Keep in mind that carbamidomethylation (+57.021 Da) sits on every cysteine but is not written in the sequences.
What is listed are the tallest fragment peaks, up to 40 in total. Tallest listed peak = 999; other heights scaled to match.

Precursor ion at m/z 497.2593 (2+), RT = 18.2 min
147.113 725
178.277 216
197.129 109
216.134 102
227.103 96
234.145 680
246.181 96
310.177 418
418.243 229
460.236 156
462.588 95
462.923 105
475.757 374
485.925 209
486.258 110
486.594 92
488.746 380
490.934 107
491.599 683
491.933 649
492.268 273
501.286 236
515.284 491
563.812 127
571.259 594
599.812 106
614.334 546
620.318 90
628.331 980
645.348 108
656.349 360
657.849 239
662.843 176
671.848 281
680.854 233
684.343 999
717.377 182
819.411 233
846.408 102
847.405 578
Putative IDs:
#1 [+43.0058]-DRQQLYK, probability 50%
#2 none of these, probability 50%
Peak annotations:
b5: 684.343
y1: 147.113
b4: 571.259
b6: 847.405
y2: 310.177
parent-17^2: 488.746
a5: 656.349
a6: 819.411
y6^2: 418.243

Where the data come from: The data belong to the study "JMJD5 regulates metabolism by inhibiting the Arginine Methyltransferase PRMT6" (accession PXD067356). Species listed for the study: Homo sapiens and Mus musculus. Digest: trypsin. These are HCD spectra acquired on Orbitrap Fusion Lumos.